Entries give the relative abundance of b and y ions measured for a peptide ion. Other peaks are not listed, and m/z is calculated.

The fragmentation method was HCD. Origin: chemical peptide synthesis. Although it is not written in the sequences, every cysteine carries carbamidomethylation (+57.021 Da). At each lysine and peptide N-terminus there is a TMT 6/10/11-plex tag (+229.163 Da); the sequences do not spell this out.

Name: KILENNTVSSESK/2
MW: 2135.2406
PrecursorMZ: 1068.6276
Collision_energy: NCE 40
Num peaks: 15
376.276 36 y1
463.308 51 y2
587.428 100 b1
636.390 15 b7(2+)
679.382 19 y4
700.512 36 b2
766.414 36 y5
813.596 20 b3
865.483 11 y6
942.639 23 b4
1056.682 28 b5
1080.573 13 y8
1170.725 25 b6
1271.772 17 b7
1549.827 10 y12